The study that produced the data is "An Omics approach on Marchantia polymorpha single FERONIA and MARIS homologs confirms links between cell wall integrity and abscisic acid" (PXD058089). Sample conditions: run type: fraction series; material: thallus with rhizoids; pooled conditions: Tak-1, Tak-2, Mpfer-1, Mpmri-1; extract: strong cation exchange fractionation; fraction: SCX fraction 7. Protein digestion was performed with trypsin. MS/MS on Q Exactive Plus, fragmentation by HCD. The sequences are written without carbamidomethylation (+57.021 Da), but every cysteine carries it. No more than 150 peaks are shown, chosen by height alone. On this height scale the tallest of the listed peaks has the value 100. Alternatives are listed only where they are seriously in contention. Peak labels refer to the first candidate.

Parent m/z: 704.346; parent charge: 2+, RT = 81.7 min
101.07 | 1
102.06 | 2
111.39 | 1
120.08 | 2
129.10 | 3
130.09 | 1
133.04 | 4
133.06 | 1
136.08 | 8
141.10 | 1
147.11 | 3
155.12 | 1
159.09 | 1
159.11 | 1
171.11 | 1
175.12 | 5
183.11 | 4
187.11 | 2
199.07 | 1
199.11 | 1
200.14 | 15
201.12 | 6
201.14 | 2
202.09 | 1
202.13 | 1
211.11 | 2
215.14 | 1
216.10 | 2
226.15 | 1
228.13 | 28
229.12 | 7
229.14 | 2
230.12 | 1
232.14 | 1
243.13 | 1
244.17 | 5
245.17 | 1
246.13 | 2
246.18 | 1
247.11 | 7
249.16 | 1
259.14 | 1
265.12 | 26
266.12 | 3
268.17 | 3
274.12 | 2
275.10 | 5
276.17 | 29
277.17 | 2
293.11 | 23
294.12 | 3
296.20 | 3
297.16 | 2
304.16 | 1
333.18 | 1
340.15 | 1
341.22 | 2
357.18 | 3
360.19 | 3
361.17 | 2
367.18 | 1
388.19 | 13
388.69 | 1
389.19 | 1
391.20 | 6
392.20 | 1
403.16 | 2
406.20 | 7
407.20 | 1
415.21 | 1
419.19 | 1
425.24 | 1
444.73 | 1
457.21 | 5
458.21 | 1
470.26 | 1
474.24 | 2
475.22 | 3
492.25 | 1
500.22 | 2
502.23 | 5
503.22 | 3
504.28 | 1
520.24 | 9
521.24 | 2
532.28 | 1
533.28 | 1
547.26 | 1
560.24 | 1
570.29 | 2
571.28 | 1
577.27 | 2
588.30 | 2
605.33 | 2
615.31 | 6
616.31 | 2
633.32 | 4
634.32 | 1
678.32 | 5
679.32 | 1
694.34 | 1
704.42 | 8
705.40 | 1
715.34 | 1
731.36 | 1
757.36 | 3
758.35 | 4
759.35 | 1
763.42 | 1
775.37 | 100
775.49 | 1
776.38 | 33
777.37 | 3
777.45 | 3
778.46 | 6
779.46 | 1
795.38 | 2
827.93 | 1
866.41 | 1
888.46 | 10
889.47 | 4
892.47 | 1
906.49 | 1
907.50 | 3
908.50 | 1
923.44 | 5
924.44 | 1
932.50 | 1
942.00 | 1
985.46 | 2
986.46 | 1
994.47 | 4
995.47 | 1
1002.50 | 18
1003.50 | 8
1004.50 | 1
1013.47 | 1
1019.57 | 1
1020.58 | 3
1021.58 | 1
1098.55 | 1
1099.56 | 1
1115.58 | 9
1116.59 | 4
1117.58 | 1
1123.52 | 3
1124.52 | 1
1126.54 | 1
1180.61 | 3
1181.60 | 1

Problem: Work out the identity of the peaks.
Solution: y6+ at 775.37, y6+ isotope at 776.38, y2+ at 276.17, internal LN at 228.13, a2+ at 265.12, b2+ at 293.11, y8+ at 1002.50, internal LN-CO at 200.14, y6++ at 388.19, y7+ at 888.46, y9+ at 1115.58, b4+ at 520.24, y8+ isotope at 1003.50, imm Y at 136.08, b3+ at 406.20, y3+ at 391.20, b5-H2O+ at 615.31, b4-H2O+ at 502.23, b2-H2O+ at 275.10, y1+ at 175.12, y5+ at 678.32, y7+ isotope at 889.47, y9+ isotope at 1116.59, b5+ at 633.32, y6-NH3+ at 758.35, y6-H2O+ at 757.36, b2+ isotope at 294.12, a2+ isotope at 266.12, a1+ at 102.06, internal LNI at 341.22, internal PTWD at 500.22, y4+ at 577.27, internal LN isotope at 229.14, a5+ at 605.33, b4+ isotope at 521.24, internal TWD at 403.16, internal LN-CO isotope at 201.14, y2+ isotope at 277.17, y8+ 2nd isotope at 1004.50, a4+ at 492.25, internal PT at 199.11, y6++ isotope at 388.69, b5+ isotope at 634.32, y5+ isotope at 679.32, y7++ at 444.73, internal YLNI at 504.28, imm W at 159.09, y6-NH3+ isotope at 759.35, y9-NH3+ at 1098.55, y2-NH3+ at 259.14, y4-NH3+ at 560.24, y3+ isotope at 392.20, internal PT-CO at 171.11, y9-NH3+ isotope at 1099.56, b3+ isotope at 407.20

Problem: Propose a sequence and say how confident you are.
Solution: EYLNIPTWDTR, probability 99%

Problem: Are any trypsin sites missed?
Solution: The peptide contains none.

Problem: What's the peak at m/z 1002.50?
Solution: The signal at m/z 1002.50 is annotated y8+: the last 8 residues (NIPTWDTR), charge 1+.